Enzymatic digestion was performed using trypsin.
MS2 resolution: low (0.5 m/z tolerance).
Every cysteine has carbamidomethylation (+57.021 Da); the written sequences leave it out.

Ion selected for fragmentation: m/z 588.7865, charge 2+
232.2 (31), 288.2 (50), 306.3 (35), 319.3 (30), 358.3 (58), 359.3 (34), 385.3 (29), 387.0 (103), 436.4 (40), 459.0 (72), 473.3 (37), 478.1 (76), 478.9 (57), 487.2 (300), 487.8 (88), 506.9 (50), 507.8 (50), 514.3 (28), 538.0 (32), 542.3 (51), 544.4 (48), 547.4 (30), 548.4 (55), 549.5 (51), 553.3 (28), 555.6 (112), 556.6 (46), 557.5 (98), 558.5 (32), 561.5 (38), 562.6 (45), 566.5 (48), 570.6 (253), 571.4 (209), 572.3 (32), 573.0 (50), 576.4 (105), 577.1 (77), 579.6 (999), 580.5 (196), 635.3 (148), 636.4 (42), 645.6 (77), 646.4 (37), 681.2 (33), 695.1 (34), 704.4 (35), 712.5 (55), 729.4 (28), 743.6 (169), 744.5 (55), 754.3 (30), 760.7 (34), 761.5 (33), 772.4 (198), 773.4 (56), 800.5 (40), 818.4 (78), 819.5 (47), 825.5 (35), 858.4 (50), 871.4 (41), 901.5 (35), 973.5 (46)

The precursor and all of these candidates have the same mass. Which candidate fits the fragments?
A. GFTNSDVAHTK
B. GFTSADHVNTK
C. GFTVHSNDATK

Answer: C, GFTVHSNDATK.

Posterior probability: 0.99
Peak identities: 288.2 b3-H2O, 306.3 b3, 319.3 y3, 387.0 y7^2 or b4-H2O, 487.2 y9^2, 542.3 b5, 548.4 y5, 579.6 precursor-H2O^2, 635.3 y6, 636.4 y6 iso1, 743.6 b7, 744.5 b7 iso1, 754.3 y7-H2O, 772.4 y7, 773.4 y7 iso1, 858.4 b8, 871.4 y8